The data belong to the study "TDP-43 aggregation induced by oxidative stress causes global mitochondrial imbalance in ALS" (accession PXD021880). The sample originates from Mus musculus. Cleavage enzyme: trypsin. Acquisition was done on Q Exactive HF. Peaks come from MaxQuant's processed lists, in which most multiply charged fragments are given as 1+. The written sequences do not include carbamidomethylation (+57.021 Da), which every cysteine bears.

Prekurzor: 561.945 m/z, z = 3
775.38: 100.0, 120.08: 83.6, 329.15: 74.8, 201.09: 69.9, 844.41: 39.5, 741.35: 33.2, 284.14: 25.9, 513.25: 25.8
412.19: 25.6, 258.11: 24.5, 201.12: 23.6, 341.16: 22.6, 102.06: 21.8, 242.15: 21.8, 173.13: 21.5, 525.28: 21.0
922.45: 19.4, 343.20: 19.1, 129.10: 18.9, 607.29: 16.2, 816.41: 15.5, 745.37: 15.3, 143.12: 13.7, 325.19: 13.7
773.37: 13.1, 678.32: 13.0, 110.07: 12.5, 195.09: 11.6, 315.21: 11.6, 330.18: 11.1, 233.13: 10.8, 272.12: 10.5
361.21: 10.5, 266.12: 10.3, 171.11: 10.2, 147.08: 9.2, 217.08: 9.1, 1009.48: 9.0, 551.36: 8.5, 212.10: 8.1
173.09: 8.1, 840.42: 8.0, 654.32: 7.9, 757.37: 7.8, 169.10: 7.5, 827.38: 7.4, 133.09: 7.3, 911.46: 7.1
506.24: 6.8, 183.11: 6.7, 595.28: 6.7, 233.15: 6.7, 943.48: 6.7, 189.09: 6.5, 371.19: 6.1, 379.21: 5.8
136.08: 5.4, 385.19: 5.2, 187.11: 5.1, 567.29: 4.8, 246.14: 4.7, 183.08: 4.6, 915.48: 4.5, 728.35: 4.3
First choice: NNRQPYAVSELAGHQ - 0.99
Elemental formula: C71H110N24O24
Calculated mass: 1682.8125 Da
Matched intensity: 35%
Species: Mus musculus
Measured neutral mass: 1682.813 Da
Specificity: one end was not made by the enzyme
Stretches of unproven order: N1-R3, P5-Y6
Peak identities: {"147.08": "y1+", "284.14": "y2+", "341.16": "y3+", "412.19": "y4+", "525.28": "y5+", "654.32": "y6+", "741.35": "y7+", "840.42": "y8+", "911.46": "y9+", "385.19": "b3+", "513.25": "b4+", "773.37": "b6+", "844.41": "b7+", "943.48": "b8+", "266.12": "y2-H2O+", "827.38": "b7-NH3+", "745.37": "a6+", "816.41": "a7+", "915.48": "a8+", "242.15": "internal-LAG", "371.19": "internal-ELAG", "379.21": "internal-LAGH", "102.06": "E immonium", "110.07": "H immonium", "136.08": "Y immonium"}